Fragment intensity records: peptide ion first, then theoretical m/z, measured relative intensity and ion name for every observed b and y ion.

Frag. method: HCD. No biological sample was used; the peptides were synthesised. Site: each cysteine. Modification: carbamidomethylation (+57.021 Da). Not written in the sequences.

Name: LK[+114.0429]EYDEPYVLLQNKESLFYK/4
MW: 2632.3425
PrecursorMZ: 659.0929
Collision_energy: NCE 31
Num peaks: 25
147.113 23 y1
243.140 5 b3^2
310.176 25 y2
356.229 13 b2
382.185 11 b5^2
457.245 17 y3
485.272 16 b3
495.232 17 b7^2
578.803 15 y9^2
581.322 89 y14^3
635.346 48 y10^2
648.335 12 b4
657.361 15 y5
691.888 93 y11^2
741.422 100 y12^2
763.362 48 b5
786.403 18 y6
822.953 70 y13^2
871.480 82 y14^2
892.405 70 b6
914.498 13 y7
1028.541 19 y8
1152.521 11 b8
1156.600 15 y9
1269.684 16 y10

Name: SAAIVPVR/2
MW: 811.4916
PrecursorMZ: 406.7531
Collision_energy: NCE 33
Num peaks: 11
159.076 76 b2
175.119 34 y1
230.114 47 b3
235.658 3 y4^2
274.187 2 y2
343.198 6 b4
371.240 83 y3
470.309 100 y4
583.393 63 y5
654.430 83 y6
725.467 3 y7

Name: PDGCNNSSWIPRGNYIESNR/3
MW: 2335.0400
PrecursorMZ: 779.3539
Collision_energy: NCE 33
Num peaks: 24
175.119 18 y1
213.087 42 b2
270.108 22 b3
289.162 2 y2
376.194 23 y3
430.139 12 b4
505.237 6 y4
544.182 5 b5
554.778 3 y9^2
603.305 100 y10^2
618.321 4 y5
658.225 2 b6
659.847 31 y11^2
752.886 30 y12^2
781.384 5 y6
796.402 34 y13^2
839.918 57 y14^2
895.427 2 y7
896.940 44 y15^2
952.448 14 y8
953.961 49 y16^2
1033.977 17 y17^2
1062.487 89 y18^2
1120.001 67 y19^2

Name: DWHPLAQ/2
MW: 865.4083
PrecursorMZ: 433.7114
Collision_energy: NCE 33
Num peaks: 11
147.076 74 y1
218.114 20 y2
302.114 2 b2
325.158 2 b5^2
331.198 2 y3
428.250 6 y4
439.172 100 b3
536.225 11 b4
565.309 3 y5
649.309 31 b5
720.346 18 b6

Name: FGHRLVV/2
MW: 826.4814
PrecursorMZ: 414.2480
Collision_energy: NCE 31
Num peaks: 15
118.086 30 y1
205.097 12 b2
217.155 12 y2
249.632 20 b4^2
306.174 44 b5^2
312.203 62 y5^2
340.714 39 y6^2
342.156 6 b3
355.708 28 b6^2
486.340 36 y4
498.257 47 b4
611.341 39 b5
623.399 47 y5
680.420 100 y6
710.410 10 b6

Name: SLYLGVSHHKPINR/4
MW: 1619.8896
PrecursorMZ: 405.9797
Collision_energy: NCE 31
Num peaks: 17
175.119 8 y1
201.123 13 b2
289.162 3 y2
382.216 4 y10^3
382.730 9 y6^2
402.246 3 y3
419.911 3 y11^3
451.259 12 y7^2
494.775 16 y8^2
499.299 47 y4
544.310 8 y9^2
572.820 100 y10^2
627.394 23 y5
629.362 33 y11^2
764.453 23 y6
901.511 2 y7
988.544 3 y8

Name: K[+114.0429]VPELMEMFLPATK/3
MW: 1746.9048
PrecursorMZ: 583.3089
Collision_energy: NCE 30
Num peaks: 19
147.113 5 y1
248.160 10 y2
319.198 4 y3
342.214 16 b2
404.225 4 y7^2
406.720 3 b6^2
416.250 100 y4
471.242 7 b7^2
529.334 29 y5
568.309 13 b4
676.403 62 y6
681.393 64 b5
703.857 4 y12^2
807.443 43 y7
812.433 28 b6
936.486 33 y8
941.476 32 b7
1067.526 5 y9
1072.517 6 b8

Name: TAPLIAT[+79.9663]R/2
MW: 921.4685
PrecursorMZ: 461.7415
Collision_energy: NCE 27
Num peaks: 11
173.092 22 b2
175.119 6 y1
270.145 3 b3
375.699 100 y6^2
383.229 2 b4
411.218 3 y7^2
427.170 5 y3
496.313 1 b5
540.254 21 y4
653.338 8 y5
750.391 39 y6

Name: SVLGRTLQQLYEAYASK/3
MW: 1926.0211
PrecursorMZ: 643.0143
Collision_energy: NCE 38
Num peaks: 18
147.113 52 y1
187.108 94 b2
234.145 100 y2
270.145 9 y5^2
305.182 78 y3
428.256 14 b8^2
468.245 48 y4
539.282 54 y5
614.362 15 b6
668.325 42 y6
727.446 27 b7
831.388 51 y7
855.505 42 b8
870.968 21 y15^2
944.472 14 y8
983.563 33 b9
1072.531 6 y9
1096.647 7 b10

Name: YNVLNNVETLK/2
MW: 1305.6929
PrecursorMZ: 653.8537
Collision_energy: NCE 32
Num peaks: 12
147.113 6 y1
260.197 4 y2
278.114 100 b2
361.245 11 y3
377.182 23 b3
490.287 11 y4
589.356 5 y5
703.398 9 y6
817.441 38 y7
930.525 44 y8
1029.594 21 y9
1143.637 5 y10

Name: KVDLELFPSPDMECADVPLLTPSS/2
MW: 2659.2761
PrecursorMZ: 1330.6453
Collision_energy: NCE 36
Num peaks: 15
193.082 9 y2
228.171 1 b2
290.135 100 y3
343.198 4 b3
391.182 38 y4
456.282 4 b4
585.324 8 b5
698.408 17 b6
714.403 24 y7
813.472 1 y8
845.477 32 b7
924.413 2 b16^2
942.529 2 b8
973.947 2 b17^2
1029.562 6 b9

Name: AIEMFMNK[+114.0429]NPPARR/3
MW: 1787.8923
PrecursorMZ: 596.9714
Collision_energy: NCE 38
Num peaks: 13
175.119 63 y1
185.128 62 b2
298.685 6 y5^2
314.171 22 b3
476.775 9 y7^2
499.310 9 y4
533.797 30 y8^2
596.363 29 y5
599.317 40 y9^2
672.851 63 y10^2
710.406 6 y6
738.372 76 y11^2
802.893 100 y12^2